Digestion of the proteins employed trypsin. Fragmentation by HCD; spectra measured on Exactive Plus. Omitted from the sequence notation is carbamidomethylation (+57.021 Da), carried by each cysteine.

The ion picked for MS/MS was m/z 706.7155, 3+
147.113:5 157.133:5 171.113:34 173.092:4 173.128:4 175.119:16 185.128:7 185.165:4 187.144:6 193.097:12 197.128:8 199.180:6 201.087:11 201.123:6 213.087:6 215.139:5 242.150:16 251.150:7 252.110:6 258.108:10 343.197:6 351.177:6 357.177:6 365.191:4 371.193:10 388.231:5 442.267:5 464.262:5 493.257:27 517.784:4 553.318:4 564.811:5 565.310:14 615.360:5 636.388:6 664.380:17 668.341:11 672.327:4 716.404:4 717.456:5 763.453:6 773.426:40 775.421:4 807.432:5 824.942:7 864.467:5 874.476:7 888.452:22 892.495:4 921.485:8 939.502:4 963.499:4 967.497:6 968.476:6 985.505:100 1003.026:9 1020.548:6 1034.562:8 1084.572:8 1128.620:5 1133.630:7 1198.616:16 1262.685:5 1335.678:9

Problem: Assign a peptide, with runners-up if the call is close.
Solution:
1) LGAEVSLLHNVPDGTNINVR	99%

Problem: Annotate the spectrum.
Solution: {"y1": 175.119, "y3": 388.231, "y5": 615.360, "y6": 716.404, "y7": 773.426, "y8": 888.452, "y9": 985.505, "y9^2": 493.257, "y10": 1084.572, "y11": 1198.616, "y12": 1335.678, "y12^2": 668.341, "y15^2": 824.942, "y16^2": 874.476, "y19^2": 1003.026, "b2": 171.113, "b3": 242.150, "b4": 371.193, "b10": 1034.562, "b10^2": 517.784, "b11": 1133.630, "y9-H2O": 967.497, "y9-NH3": 968.476, "b19-H2O^2": 963.499, "a4": 343.197, "int(AE-CO)": 173.092, "int(SL-CO)": 173.128, "int(VP)": 197.128, "int(AE)": 201.087, "int(SL)": 201.123, "int(PD)": 213.087, "int(LH)": 251.150, "int(HN)": 252.110, "int(GAE)": 258.108, "int(HNV)": 351.177, "int(GAEV)": 357.177, "int(LHN)": 365.191, "int(LHNV)": 464.262}

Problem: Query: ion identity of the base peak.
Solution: The peak at m/z 985.505 is y9: the last 9 residues (PDGTNINVR), charge 1+.

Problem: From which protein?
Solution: Phosphoglucosamine mutase (glmM, Q2RGA6), residues 196 to 215 (other genes whose proteins hold it: 1).

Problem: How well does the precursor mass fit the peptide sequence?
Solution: The deviation from the calculated m/z of 706.7149 is +0.8 ppm.

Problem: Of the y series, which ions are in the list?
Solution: y1, y3, y5, y6, y7, y8, y9, y10, y11, y12, y15, y16 and y19.